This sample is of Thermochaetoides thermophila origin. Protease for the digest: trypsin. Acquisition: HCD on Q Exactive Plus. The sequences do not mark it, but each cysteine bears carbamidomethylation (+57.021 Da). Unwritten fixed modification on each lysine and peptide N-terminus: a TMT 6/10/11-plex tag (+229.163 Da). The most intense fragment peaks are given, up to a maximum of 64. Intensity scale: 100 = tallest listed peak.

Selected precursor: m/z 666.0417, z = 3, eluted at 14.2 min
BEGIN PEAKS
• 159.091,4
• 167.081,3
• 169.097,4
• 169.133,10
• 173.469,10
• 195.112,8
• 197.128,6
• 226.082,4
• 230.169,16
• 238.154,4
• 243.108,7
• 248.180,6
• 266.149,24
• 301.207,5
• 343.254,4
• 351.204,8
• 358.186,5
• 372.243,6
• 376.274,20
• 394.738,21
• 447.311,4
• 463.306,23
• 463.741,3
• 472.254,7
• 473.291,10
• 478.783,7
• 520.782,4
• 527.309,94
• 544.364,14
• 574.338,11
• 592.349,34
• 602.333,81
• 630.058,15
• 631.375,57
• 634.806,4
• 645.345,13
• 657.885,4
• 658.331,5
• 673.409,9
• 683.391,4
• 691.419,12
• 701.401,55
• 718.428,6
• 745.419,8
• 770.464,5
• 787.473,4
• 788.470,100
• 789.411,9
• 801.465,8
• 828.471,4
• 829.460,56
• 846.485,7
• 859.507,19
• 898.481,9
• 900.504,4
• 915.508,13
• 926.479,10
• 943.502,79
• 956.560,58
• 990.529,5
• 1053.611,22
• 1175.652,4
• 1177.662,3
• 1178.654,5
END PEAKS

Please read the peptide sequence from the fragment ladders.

A precursor at m/z 666.0417 with charge 3+ means a neutral mass of 1995.103 Da.

y-ion series, C-terminus onward, starting at 19.018 (water plus a proton):
y1 376.274: +357.256 = K(+229.16)
y2 463.306: +87.032 = S
y3 592.349: +129.043 = E
y4 691.419: +99.070 = V
y5 788.470: +97.051 = P
y6 859.507: +71.037 = A
y7 956.560: +97.053 = P
y8 1053.611: +97.051 = P
Remaining mass between the last y ion and MH+: 942.50 = residues not identified by this step

Series: b; read from: N-terminus; start: a proton (1.007):
b1 301.207: +300.200 = A with the terminal +229.16
b2 372.243: +71.036 = A
b3 473.291: +101.048 = T
b4 602.333: +129.042 = E
b5 701.401: +99.068 = V
b6 829.460: +128.059 = Q
b7 943.502: +114.042 = N

The matched sequence, AATEVQNPPAPVESK, has a theoretical mass of 1995.104 Da.

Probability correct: 0.99
Interpreted peaks: 169.097 internal PA; 169.133 internal PV-CO; 195.112 internal PP; 197.128 internal PV; 230.169 whole tag; 243.108 internal QN; 266.149 internal PPA; 301.207 b1+; 372.243 b2+; 376.274 y1+; 394.738 y5++; 463.306 y2+; 473.291 b3+; 478.783 y7++; 527.309 y8++; 574.338 y3-H2O+; 592.349 y3+; 602.333 b4+; 673.409 y4-H2O+; 683.391 b5-H2O+; 691.419 y4+; 701.401 b5+; 770.464 y5-H2O+; 788.470 y5+; 801.465 a6+; 829.460 b6+; 859.507 y6+; 915.508 a7+; 926.479 b7-NH3+; 943.502 b7+; 956.560 y7+; 1053.611 y8+